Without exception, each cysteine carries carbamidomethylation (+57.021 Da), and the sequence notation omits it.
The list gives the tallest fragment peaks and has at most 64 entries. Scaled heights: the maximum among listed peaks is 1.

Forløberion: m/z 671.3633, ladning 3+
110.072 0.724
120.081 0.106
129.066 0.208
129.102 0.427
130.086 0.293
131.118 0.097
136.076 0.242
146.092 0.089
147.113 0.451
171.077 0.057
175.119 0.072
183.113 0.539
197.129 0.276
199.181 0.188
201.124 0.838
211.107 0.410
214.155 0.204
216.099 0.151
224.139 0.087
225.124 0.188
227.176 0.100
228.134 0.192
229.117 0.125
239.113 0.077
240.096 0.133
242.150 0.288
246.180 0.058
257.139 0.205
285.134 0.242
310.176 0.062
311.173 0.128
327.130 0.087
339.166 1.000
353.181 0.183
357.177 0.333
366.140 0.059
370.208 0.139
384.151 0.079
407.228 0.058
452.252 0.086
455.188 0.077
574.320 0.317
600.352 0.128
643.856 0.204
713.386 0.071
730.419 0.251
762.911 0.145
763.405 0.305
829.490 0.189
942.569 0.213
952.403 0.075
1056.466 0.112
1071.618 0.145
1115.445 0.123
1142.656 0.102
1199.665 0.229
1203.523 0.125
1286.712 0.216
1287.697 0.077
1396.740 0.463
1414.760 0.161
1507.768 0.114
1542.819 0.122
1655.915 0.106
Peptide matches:
#1 Q[Deamidated]VQLQQSGAELVRPGSSVK [85%]
#2 QVQ[Deamidated]LQQSGAELVRPGSSVK [15%]
The peaks do not settle the modification site.
PTMs: deamidation on Q1 | Elemental formula: C85H146N26O30 | Precursor error: -0.9 ppm | Share of listed intensity explained: 64% | Bond coverage: 14 of 18 | From protein: B2 18-5 monoclonal anti-human butyrylcholinesterase (BChE) heavy chain variable region (A0A0M3SU23) | Residues whose order the peaks leave open: Q1-V2, P14-S17
Peaks accounted for for the leading candidate: y1 = 147.113; y2 = 246.180; y6 = 574.320; y7 = 730.419; y8 = 829.490; y9 = 942.569; y10 = 1071.618; y11 = 1142.656; y12 = 1199.665; y12 2+ = 600.352; y13 = 1286.712; y13 2+ = 643.856; y14 = 1414.760; y15 = 1542.819; y16 = 1655.915; b2 = 229.117; b3 = 357.177; y1-H2O = 129.102; y1-NH3 = 130.086; y7-NH3 = 713.386; y14-H2O = 1396.740; y15-H2O 2+ = 762.911; y15-NH3 2+ = 763.405; b2-H2O = 211.107; b3-H2O = 339.166; b4-H2O = 452.252; a2 = 201.124; internal GA = 129.066; internal QL-CO = 214.155; internal QS = 216.099; internal VQ = 228.134; internal QL = 242.150; internal QLQ = 370.208

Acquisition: The biological material was derived from Mus musculus. Sample conditions: material: testis; genotype: wild type; time: adult; extract: immunoprecipitate. Enzymatic digestion was performed using trypsin. What were the spectra measured on? Q Exactive. Note that fragments of known charge are reported as if singly charged.